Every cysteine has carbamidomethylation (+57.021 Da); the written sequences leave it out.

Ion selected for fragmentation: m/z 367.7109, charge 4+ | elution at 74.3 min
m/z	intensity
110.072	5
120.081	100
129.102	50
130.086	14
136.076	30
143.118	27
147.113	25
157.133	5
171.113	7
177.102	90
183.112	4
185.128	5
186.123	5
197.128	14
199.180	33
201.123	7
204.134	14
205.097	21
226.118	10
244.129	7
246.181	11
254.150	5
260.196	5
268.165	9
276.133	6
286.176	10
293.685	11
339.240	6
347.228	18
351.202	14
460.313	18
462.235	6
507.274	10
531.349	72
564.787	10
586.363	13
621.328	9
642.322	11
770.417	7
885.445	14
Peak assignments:
120.081,immonium F
129.102,y1-H2O
130.086,y1-NH3
136.076,immonium Y
147.113,y1
177.102,FG-CO internal
186.123,y2-H2O
199.180,a2
204.134,y2
205.097,FG internal
244.129,DK internal
276.133,QF internal
351.202,y3
462.235,y4-NH3
507.274,y8 2+
564.787,y9 2+
621.328,y10 2+
642.322,y5
770.417,y6
885.445,y7
Candidate: LILDKDKYQFGK
Estimated probability: 99%
Theoretical neutral mass: 1466.8133 Da; Precursor mass error: +0.8 ppm; Intensity explained: 65%; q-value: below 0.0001; Taxon: Mus musculus

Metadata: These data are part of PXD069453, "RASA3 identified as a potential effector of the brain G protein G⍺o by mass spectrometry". Sampled organism(s): Mus musculus. The sample: material: whole brain lysate immunoprecipitate; treatment: anti-Gαo IP, GDP; dose: 100 µM nucleotide; extract: gel plug in-gel tryptic digest. enzyme=trypsin. These are HCD spectra acquired on Q Exactive Plus.